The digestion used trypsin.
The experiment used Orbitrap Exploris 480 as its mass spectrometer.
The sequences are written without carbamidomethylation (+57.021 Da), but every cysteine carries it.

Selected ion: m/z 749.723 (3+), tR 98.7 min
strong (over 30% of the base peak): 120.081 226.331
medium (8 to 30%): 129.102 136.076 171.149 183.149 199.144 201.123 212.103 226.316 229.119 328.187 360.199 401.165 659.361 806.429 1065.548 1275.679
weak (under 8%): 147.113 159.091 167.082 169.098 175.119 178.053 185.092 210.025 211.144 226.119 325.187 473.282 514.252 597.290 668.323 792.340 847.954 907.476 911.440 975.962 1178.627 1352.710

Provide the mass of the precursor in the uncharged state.
2246.147 Da, i.e. (m/z − 1.00728) × 3.

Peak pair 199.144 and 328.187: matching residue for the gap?
They sit 129.043 apart, and that matches glutamate (E) (residue mass 129.043).

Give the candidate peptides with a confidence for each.
VVEMPSTDLPLGTTFWLGQR - confident

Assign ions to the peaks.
{"imm F": 120.08, "y9": 1065.55, "a2": 171.15, "internal-PSTD": 401.17, "b3": 328.19, "b2": 199.14, "y5": 659.36, "y11": 1275.68, "y6": 806.43, "y3": 360.20, "imm W": 159.09, "y1": 175.12, "y4": 473.28, "internal-PSTDL": 514.25, "y7": 907.48, "y10": 1178.63}

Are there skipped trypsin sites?
There are none.

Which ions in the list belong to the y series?
y1, y3, y4, y5, y6, y7, y9, y10 and y11.

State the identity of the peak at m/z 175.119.
That's y1 at m/z 175.119, in other words the last residue (R), charge 1+.

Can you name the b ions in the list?
b2 and b3.